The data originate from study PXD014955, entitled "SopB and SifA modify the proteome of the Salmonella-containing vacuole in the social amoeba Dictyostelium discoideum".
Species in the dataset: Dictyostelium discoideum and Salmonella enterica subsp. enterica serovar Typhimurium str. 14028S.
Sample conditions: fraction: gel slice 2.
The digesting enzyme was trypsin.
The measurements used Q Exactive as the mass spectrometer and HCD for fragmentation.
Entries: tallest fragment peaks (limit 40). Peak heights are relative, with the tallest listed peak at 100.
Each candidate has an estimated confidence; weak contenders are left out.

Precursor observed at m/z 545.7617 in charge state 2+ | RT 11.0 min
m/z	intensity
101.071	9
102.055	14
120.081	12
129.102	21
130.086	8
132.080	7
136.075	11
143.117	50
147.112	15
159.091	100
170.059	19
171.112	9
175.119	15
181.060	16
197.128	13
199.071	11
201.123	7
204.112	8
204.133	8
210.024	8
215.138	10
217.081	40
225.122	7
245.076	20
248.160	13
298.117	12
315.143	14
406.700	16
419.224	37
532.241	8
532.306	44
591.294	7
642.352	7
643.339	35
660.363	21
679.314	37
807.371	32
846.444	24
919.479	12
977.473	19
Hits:
- DEWQLGNTK [99%]
PTMs: none | Molecular formula: C47H71N13O17 | Calculated mass: 1089.5091 Da | Mass error: -0.2 ppm | Share of listed intensity explained: 62% | Bonds covered: 6 of 8 | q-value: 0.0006 | From protein: Myosin-I heavy chain (myoI, Q9U1M8) | Location: 664-672 | Species: Dictyostelium discoideum | Order not shown by the fragments: D1-E2, G6-N7
Annotated peaks:
| m/z | ion |
|---|---|
| 101.071 | imm(Q) |
| 102.055 | imm(E) |
| 129.102 | y1-H2O |
| 130.086 | y1-NH3 |
| 143.117 | LG-CO internal |
| 147.112 | y1 |
| 159.091 | imm(W) |
| 171.112 | LG internal |
| 217.081 | a2 |
| 245.076 | b2 |
| 248.160 | y2 |
| 315.143 | WQ internal |
| 419.224 | y4 |
| 532.306 | y5 |
| 642.352 | y6-H2O |
| 643.339 | y6-NH3 |
| 660.363 | y6 |
| 846.444 | y7 |